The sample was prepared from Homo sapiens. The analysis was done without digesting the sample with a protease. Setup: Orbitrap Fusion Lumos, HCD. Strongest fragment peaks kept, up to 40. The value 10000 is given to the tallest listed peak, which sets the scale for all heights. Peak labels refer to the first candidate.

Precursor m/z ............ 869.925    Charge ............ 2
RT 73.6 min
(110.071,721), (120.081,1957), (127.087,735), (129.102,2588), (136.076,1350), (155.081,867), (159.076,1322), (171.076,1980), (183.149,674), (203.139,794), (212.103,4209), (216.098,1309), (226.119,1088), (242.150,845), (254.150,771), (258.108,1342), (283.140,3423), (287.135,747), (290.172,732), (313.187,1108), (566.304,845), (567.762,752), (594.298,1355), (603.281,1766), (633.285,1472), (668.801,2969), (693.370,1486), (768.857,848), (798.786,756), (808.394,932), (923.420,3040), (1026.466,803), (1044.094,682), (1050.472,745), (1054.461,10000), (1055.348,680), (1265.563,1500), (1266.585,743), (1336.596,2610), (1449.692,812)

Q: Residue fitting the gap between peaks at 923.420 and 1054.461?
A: gap=131.041; residue=methionine (M); residue mass=131.040

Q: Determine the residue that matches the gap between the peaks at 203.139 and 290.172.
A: Measured gap 87.033 versus residue mass 87.032: a match to serine (S).

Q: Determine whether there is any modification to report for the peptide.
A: Nope.

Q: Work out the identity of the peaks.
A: 203.139 (y2 +AL), 290.172 (y3 +S), 216.098 (b2 +TN), 287.135 (b3 +A), 594.298 (b6 +VAH), 693.370 (b7 +V), 808.394 (b8 +D), 923.420 (b9 +D), 1054.461 (b10 +M), 1265.563 (b12 +PN), 633.285 (b12(2+)), 1336.596 (b13 +A), 668.801 (b13(2+)), 1449.692 (b14 +L), 768.857 (b15(2+) +S), 566.304 (a6), 1026.466 (a10), 159.076 (internal-SA), 212.103 (internal-PN), 242.150 (internal-AVA), 283.140 (internal-PNA), 110.071 (immonium H)

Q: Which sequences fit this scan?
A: TNAVAHVDDMPNALSAL (prob. 99%)

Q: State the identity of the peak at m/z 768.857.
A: The peak at m/z 768.857 is b15(2+): the first 15 residues (TNAVAHVDDMPNALS), charge 2+.

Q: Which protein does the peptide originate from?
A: Hemoglobin subunit alpha (HBA1, P69905), residues 68 to 84.